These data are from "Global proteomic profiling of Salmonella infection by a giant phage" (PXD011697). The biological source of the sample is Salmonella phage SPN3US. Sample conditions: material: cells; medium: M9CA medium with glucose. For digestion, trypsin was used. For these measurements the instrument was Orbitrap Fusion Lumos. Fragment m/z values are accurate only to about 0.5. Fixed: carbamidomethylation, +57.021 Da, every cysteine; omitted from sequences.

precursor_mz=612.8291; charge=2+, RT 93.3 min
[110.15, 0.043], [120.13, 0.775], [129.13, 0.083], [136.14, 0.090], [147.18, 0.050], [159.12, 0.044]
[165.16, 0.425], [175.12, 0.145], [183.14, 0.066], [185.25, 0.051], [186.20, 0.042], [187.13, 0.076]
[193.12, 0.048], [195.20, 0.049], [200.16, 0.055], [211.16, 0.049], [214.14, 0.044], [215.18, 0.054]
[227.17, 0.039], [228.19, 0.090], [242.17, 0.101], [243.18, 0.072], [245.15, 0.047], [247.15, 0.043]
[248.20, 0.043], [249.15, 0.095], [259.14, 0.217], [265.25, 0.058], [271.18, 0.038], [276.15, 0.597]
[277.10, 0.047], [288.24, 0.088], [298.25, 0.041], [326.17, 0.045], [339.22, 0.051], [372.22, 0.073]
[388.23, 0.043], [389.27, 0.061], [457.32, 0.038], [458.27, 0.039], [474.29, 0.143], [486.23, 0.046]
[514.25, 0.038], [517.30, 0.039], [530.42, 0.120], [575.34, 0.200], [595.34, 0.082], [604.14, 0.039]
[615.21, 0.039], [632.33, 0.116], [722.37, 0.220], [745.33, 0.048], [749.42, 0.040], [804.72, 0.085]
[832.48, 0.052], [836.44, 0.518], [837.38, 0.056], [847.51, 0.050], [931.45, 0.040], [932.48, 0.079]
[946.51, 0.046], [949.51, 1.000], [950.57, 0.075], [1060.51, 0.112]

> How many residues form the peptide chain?
The peptide has 9 residues.

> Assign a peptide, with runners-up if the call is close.
1) FQLNFTWLR | firm

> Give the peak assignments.
159.12 = imm(W), 175.12 = y1, 248.20 = a2, 259.14 = b2-NH3, 271.18 = y2-NH3, 276.15 = b2, 288.24 = y2, 372.22 = b3-NH3, 389.27 = b3, 457.32 = y3-NH3, 474.29 = y3, 486.23 = b4-NH3, 530.42 = y8-H2O^2, 575.34 = y4, 632.33 = b5-H2O, 722.37 = y5, 836.44 = y6, 837.38 = y6+i, 931.45 = y7-H2O, 932.48 = y7-NH3, 949.51 = y7, 950.57 = y7+i, 1060.51 = y8-NH3

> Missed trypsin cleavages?
Missed sites: 0.

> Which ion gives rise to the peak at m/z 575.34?
The ion observed at m/z 575.34 is y4. It represents the last 4 residues (TWLR), charge 1+.